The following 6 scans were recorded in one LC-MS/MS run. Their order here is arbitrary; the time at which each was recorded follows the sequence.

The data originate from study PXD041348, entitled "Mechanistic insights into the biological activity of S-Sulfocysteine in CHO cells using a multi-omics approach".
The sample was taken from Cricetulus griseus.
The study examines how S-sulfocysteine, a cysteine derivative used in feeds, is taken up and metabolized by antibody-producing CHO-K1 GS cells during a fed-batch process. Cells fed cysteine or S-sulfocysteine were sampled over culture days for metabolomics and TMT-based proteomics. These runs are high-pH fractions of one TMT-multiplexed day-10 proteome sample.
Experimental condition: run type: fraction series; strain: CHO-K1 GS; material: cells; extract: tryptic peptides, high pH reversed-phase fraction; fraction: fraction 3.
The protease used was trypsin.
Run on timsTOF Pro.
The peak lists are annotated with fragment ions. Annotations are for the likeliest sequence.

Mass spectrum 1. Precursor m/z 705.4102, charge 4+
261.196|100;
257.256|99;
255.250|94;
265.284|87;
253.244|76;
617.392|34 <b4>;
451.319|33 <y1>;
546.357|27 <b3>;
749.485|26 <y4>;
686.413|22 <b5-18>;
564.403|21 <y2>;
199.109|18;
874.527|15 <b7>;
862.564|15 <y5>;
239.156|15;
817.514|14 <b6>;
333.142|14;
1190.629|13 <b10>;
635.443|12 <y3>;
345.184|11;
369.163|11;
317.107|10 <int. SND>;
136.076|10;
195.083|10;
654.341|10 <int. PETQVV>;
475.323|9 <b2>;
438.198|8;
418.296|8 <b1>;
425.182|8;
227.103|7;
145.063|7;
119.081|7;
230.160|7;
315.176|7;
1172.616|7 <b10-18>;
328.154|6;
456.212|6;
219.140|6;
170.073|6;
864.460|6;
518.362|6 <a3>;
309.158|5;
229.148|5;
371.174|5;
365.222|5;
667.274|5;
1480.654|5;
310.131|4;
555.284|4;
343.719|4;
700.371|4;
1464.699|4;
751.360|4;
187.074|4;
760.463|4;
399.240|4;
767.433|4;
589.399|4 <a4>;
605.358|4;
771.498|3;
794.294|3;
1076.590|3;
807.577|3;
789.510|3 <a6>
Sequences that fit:
  [+304.2071]-LGAASLGSNDPETQVVLINAIK[+304.2071] - confident
Recorded at 152.2 min

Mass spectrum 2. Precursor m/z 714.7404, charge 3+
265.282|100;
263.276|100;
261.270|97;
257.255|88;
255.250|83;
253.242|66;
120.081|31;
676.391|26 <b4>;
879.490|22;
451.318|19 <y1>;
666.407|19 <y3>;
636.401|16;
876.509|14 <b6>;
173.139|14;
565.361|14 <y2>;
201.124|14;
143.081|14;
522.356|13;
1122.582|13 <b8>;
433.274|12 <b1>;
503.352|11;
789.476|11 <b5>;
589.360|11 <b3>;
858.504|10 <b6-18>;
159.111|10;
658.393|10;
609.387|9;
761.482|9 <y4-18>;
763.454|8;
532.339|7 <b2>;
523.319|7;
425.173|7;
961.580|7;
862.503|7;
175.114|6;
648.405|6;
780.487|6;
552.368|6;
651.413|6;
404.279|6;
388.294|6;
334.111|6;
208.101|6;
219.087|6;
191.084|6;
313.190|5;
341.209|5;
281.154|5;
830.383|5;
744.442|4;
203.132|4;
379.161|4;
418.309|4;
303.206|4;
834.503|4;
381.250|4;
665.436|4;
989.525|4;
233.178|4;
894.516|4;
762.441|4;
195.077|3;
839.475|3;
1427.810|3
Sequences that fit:
  [+304.2071]-QVGSISMDLQLTNK[+304.2071] - confident
Recorded at 125.6 min

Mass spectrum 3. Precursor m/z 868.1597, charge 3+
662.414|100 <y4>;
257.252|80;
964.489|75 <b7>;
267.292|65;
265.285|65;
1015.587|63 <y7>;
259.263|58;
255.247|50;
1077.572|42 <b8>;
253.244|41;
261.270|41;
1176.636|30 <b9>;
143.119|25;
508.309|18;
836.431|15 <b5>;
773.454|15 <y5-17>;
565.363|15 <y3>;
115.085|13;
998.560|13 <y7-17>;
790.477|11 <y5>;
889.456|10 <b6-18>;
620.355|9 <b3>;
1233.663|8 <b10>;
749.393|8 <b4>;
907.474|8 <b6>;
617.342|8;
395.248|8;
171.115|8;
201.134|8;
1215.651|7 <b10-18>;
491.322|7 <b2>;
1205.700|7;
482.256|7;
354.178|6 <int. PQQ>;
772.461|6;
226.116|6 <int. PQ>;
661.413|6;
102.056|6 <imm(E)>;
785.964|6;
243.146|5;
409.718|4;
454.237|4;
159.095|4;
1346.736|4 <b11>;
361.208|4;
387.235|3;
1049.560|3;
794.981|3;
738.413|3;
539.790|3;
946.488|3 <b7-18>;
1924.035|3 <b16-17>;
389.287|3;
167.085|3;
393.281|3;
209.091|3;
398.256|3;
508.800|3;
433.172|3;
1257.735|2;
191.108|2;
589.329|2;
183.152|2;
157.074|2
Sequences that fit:
  [+304.2071]-SVEESAGLVGLQLPQQPGGK[+304.2071] - confident
Recorded at 128.3 min

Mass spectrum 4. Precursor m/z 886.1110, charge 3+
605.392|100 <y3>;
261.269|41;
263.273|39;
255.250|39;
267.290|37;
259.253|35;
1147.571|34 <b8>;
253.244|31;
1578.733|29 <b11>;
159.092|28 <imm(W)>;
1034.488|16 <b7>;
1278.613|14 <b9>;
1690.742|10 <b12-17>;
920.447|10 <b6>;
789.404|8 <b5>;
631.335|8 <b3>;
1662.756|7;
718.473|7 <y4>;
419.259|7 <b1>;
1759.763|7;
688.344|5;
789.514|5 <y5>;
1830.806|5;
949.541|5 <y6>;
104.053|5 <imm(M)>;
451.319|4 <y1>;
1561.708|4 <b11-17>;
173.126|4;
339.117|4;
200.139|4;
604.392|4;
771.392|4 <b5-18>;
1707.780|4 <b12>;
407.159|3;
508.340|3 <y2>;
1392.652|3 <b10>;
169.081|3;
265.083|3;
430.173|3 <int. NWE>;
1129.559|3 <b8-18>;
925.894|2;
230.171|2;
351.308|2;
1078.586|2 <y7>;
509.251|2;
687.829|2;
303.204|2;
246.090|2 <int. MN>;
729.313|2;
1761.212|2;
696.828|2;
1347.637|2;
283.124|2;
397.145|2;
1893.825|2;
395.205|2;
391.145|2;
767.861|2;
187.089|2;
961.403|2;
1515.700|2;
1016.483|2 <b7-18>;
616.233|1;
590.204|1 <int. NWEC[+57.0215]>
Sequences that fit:
  [+304.2071]-NPDGTMNLMNWEC[+57.0215]AIPGK[+304.2071] - confident
Recorded at 148.7 min

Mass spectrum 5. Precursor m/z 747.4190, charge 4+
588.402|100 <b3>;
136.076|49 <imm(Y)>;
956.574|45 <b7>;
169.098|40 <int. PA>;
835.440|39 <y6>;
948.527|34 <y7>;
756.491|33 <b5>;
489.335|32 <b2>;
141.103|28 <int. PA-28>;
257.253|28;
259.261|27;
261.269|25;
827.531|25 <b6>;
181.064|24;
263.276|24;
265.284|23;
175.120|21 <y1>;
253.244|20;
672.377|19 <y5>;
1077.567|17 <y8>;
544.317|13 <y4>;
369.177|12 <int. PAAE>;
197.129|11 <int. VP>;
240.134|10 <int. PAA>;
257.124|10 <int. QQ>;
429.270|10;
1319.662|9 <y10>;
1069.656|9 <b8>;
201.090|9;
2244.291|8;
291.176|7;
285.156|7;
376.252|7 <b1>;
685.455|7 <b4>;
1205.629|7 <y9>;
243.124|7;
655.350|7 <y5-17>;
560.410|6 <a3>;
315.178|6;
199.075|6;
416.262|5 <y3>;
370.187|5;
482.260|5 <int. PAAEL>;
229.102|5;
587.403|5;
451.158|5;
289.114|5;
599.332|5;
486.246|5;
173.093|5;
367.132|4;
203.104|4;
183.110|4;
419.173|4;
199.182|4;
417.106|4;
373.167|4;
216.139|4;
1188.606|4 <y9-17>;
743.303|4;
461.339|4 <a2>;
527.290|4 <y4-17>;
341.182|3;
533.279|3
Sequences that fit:
  [+304.2071]-ALVPAAELLESGVINQELYQQLQR - confident
Recorded at 171.1 min

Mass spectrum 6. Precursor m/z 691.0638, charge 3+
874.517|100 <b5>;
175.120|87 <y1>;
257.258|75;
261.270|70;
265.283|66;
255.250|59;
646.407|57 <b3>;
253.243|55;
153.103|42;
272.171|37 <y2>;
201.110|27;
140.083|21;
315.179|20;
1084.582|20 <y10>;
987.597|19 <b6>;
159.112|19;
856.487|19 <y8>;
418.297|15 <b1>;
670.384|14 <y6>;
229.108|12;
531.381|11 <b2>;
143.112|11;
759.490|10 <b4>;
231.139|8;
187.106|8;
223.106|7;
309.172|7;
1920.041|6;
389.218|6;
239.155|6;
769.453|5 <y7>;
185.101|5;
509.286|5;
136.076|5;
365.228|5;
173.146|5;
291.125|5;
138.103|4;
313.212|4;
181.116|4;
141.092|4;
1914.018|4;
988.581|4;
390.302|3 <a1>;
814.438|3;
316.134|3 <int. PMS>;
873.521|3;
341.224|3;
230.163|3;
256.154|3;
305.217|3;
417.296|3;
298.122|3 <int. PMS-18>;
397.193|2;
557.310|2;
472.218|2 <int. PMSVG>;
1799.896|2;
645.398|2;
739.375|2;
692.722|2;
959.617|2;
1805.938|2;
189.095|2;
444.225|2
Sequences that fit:
  [+304.2071]-ILDIDIPMSVGIIDPR - confident
Recorded at 170.9 min